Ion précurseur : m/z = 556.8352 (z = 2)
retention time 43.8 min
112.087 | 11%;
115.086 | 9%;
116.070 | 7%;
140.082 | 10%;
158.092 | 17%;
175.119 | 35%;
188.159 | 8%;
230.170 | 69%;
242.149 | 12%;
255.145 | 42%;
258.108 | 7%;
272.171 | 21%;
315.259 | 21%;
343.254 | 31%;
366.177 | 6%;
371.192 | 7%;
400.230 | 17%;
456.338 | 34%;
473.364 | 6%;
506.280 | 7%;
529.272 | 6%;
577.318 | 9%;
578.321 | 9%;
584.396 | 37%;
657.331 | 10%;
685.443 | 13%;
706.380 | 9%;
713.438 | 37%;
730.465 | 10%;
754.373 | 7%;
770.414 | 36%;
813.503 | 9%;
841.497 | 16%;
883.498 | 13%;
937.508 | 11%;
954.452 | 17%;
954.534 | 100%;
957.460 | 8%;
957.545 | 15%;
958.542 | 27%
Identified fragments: 175.119 = y(1)+ +R; 272.171 = y(2)+ +P; 400.230 = y(3)+ +Q; 529.272 = y(4)+ +E; 657.331 = y(5)+ +Q; 770.414 = y(6)+ +L; 343.254 = b(1)+ +[+229.1629]-I; 456.338 = b(2)+ +L; 584.396 = b(3)+ +Q; 713.438 = b(4)+ +E; 841.497 = b(5)+ +Q; 158.092 = y(1)-NH3+; 255.145 = y(2)-NH3+; 315.259 = a(1)+; 685.443 = a(4)+; 813.503 = a(5)+; 242.149 = int LQ; 258.108 = int QE; 371.192 = int LQE; 112.087 = R-NH3 immonium; 230.170 = intact tag
ID: [+229.1629]-ILQEQPR (99%)
PTMs: a TMT 6/10/11-plex tag on the N-terminus
Molecular formula: C46[13C]4H86N13[15N]O14
Precursor error: +0.5 ppm
Share of listed intensity explained: 63%
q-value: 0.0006
Order not shown by the fragments: none

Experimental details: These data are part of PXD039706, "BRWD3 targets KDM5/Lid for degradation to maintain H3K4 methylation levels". Sampled organism(s): Drosophila melanogaster. Conditions of this sample: material: embryos; time: 18-24 h after egg laying; extract: anti-HA immunoprecipitation; mixed conditions: BRWD3-HA IP and Oregon-R control IP, 3 replicates each. The sample was digested using trypsin. Acquisition details: instrument Orbitrap Fusion, fragmentation HCD.